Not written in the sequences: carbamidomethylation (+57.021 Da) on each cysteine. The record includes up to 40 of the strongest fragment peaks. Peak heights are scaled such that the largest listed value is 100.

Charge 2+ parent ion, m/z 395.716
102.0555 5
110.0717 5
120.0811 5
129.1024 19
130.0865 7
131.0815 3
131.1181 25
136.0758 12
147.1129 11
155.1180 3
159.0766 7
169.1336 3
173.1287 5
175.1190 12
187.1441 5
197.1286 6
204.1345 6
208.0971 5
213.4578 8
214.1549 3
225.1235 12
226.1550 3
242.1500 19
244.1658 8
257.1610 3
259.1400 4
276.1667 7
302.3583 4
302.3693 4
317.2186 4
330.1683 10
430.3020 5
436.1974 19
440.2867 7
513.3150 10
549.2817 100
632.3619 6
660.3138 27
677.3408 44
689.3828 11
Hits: {"TGSDLGLK": "leaning, 80%", "another sequence or form": "doubtful, 20%"}
Peaks accounted for: y1-H2O at 129.1024, y1-NH3 at 130.0865, a2 at 131.0815, y1 at 147.1129, b2 at 159.0766, y3 at 317.2186, y4 at 430.3020, y6 at 632.3619, y7 at 689.3828

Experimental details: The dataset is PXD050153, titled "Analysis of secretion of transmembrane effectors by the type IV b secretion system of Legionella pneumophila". Sample source (organism): Legionella pneumophila. Digestion was done with trypsin. The instrument was Q Exactive, and the fragmentation method was HCD.